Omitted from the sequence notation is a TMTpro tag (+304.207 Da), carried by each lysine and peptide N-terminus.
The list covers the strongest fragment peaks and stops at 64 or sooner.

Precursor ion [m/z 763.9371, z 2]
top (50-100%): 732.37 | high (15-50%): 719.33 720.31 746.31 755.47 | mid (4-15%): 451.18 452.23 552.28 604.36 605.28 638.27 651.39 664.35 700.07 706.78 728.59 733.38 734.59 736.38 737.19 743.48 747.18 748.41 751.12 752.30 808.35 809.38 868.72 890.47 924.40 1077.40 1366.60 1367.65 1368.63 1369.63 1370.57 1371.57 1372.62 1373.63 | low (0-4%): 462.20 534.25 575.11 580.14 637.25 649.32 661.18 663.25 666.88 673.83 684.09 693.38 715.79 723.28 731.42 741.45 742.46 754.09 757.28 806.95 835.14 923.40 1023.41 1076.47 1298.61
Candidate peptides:
  SLVDGNGEK | 0.99
Intensity explained: 17%; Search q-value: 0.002; Observed mass: 1525.860 Da
Explained peaks: y1 (451.18) | y2 (580.14) | y3 (637.25) | y4 (751.12) | y5 (808.35) | y6 (923.40) | b3 (604.36) | b4 (719.33) | b6 (890.47) | b8 (1076.47) | a5 (748.41) | y1 isotope (452.23)

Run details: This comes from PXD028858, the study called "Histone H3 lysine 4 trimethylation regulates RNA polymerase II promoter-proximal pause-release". The analysed material came from Mus musculus. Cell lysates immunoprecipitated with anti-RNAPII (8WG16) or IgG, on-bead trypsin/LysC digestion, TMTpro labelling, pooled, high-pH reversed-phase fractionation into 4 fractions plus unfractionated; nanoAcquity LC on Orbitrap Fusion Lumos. The proteins were cleaved with trypsin. Acquisition details: instrument Orbitrap Fusion Lumos, fragmentation CID. MS2 resolution: low (0.5 m/z tolerance).